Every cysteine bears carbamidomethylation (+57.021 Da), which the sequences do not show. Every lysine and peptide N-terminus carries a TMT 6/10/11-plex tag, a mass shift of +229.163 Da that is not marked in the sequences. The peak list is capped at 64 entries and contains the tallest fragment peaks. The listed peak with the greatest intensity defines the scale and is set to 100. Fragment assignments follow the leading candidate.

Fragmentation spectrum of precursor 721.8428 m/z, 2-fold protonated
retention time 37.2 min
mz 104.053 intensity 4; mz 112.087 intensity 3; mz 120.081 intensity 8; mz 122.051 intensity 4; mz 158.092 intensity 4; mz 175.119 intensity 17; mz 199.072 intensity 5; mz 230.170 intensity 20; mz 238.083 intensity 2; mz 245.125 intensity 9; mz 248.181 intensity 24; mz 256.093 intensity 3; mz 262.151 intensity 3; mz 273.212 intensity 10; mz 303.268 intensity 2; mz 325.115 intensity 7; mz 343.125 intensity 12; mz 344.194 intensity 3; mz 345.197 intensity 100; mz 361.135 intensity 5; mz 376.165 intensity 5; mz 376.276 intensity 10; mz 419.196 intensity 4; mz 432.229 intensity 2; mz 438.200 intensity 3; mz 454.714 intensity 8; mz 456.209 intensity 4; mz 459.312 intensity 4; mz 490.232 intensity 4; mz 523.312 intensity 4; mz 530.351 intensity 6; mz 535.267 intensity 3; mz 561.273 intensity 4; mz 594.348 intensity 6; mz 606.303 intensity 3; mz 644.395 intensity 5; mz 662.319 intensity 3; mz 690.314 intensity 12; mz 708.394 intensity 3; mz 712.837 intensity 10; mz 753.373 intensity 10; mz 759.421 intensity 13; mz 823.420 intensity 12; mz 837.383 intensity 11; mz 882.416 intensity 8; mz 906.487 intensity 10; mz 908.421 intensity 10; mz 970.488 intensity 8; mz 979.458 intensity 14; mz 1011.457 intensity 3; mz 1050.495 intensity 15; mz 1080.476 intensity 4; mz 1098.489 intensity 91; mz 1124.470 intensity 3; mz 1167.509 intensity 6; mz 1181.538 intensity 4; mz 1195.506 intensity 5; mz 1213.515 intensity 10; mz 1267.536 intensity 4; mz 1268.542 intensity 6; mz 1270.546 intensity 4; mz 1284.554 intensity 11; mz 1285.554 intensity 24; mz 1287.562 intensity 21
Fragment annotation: 104.053 is imm(M) | 112.087 is imm(R-NH3) | 120.081 is imm(F) | 158.092 is y1-NH3 | 175.119 is y1 | 230.170 is cleaved tag | 245.125 is y2-NH3 | 262.151 is y2 | 345.197 is b1 | 376.165 is y3-NH3 | 419.196 is internal EFAA | 432.229 is b2 | 535.267 is y5 | 561.273 is b3 | 606.303 is y6 | 662.319 is a4 | 690.314 is b4 | 712.837 is p-H2O++ | 753.373 is y7 | 837.383 is b5 | 882.416 is y8 | 908.421 is b6 | 979.458 is b7 | 1011.457 is y9 | 1050.495 is b8 | 1080.476 is y10-H2O | 1098.489 is y10 | 1181.538 is b9
Top candidate: N(deam)SEEFAAAMSR [99%]
Modified residues: deamidation on N1; Molecular formula: C57[13C]4H96N15[15N]O22S; Theoretical neutral mass: 1441.6710 Da; Precursor mass error: +0.0 ppm; Backbone bonds with an ion: 10 of 10; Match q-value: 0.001; Source protein: Apolipoprotein B-100 (Apob, E9Q414); Protein positions: 118-128; Residues the ladder does not order: none

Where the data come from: The analysed material came from Mus musculus. Recorded for this sample: strain: NOD; fraction: HiRIEF fraction 02. Proteins were digested with trypsin. The instrument in this experiment was Q Exactive HF; ions were fragmented by HCD.